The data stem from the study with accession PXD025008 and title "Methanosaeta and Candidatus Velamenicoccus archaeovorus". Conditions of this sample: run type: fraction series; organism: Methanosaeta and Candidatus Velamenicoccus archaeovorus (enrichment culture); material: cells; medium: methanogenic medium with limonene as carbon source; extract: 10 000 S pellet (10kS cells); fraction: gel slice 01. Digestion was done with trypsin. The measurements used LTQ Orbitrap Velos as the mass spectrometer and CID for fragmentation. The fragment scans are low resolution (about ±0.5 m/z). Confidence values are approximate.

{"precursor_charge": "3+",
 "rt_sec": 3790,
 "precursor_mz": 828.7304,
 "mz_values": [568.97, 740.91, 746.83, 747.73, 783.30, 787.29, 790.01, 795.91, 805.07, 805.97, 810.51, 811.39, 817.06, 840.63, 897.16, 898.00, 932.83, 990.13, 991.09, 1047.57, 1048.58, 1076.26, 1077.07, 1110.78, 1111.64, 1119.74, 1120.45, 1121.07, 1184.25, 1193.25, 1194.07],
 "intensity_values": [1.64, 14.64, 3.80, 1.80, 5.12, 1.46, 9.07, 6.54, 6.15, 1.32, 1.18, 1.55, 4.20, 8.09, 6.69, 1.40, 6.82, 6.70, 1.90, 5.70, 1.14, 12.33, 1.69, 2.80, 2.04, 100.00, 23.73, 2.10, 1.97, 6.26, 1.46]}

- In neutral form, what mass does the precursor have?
  2483.169 Da, where the mass equals 3 times (m/z − 1.00728).

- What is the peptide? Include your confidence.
  1) VFSGDDALADEIDDQYKIDINK (confidence 0.99)

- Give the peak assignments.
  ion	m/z
y20-NH3+++ or y20-H2O+++	740.91
y21-NH3+++ or y21-H2O+++	790.01
b8	805.07
b8 13C	805.97
y14++	840.63
y19++	1076.26
y20++	1119.74
b11	1120.45

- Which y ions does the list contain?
  y14, y19 and y20.